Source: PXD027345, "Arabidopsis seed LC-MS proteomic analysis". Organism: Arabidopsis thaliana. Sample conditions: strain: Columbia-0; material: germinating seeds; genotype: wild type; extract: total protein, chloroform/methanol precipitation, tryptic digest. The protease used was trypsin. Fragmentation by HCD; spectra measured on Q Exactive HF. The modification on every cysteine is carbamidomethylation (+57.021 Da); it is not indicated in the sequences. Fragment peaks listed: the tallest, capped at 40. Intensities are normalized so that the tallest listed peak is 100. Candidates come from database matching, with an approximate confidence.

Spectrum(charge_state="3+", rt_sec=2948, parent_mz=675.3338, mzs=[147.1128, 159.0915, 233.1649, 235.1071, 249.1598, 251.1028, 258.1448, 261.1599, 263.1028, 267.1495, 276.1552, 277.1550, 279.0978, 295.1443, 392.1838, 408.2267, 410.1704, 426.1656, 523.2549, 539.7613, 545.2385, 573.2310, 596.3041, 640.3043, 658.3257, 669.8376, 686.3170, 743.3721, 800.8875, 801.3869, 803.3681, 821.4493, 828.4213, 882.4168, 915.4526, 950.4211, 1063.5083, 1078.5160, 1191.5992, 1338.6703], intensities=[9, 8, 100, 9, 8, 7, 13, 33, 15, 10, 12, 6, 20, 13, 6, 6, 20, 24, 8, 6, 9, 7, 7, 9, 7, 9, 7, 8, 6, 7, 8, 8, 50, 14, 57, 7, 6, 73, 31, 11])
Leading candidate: FLYDFFLYSPSRPDEK
Reliability: 99%
Calculated mass: 2022.9727 Da
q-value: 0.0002
Taxon: Arabidopsis thaliana
Measured neutral mass: 2022.980 Da
Order not shown by the fragments: F1-L2, P10-D14
Peak identities:
233.1649 a2+
1078.5160 y9+
915.4526 y8+
828.4213 y7+
261.1599 b2+
1191.5992 y10+
426.1656 int YDF
279.0978 int YD
410.1704 int DFF
263.1028 int DF
882.4168 y14++
295.1443 int FF
258.1448 y2-H2O+
276.1552 y2+
1338.6703 y11+
267.1495 int FF-CO
235.1071 int DF-CO
669.8376 y11++
147.1128 y1+
523.2549 int DFFL
743.3721 y12++
249.1598 int LY-CO
596.3041 y10++
573.2310 int YDFF
686.3170 b5+
658.3257 a5+
801.3869 y13++ iso1
251.1028 int YS
392.1838 int LYD
277.1550 int LY
539.7613 y9++
800.8875 y13++
408.2267 int FFL